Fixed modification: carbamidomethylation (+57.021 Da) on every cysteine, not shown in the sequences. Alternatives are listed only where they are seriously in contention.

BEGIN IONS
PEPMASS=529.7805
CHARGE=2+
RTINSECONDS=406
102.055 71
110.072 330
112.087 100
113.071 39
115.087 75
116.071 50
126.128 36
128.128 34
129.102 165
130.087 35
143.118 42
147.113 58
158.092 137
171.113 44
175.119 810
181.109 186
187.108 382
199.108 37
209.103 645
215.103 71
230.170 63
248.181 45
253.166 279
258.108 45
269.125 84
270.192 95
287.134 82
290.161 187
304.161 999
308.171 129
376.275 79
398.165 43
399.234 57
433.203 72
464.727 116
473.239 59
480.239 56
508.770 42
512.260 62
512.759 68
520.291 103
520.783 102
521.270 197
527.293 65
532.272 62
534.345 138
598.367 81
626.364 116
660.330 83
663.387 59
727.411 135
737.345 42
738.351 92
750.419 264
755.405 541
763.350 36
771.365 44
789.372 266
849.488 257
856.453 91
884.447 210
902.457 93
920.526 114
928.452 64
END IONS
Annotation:
175.119: y1+ +R
304.161: y2+ +E
433.203: y3+ +E
532.272: y4+ +V
660.330: y5+ +Q
789.372: y6+ +E
473.239: y7++ +R
270.192: b2+ +LR
399.234: b3+ +E
527.293: b4+ +Q
626.364: b5+ +V
755.405: b6+ +E
884.447: b7+ +E
158.092: y1-NH3+
287.134: y2-NH3+
771.365: y6-H2O+
928.452: y7-NH3+
464.727: y7-NH3++
253.166: b2-NH3+
598.367: a5+
727.411: a6+
856.453: a7+
521.270: precursor-NH3++
258.108: internal-EQ
102.055: imm E
112.087: imm R-NH3
Peptide: LREQVEER, 99%
Molecular formula: C43H75N15O16
Calculated monoisotopic mass: 1057.5516 Da
Intensity explained: 53%
Cleavages seen: 7 of 7
Protein match: Nucleolar protein 56 (NOP56, O00567)
Position in protein: 397-404
Taxon: Homo sapiens
Observed mass: 1057.546 Da
Order not shown by the fragments: none

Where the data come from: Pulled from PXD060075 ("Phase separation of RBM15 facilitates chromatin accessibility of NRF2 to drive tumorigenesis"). The sample was sourced from Homo sapiens. Sample conditions: extract: immunoprecipitate, in-gel digest. The protease used was trypsin. The measurements used Q Exactive as the mass spectrometer and HCD for fragmentation.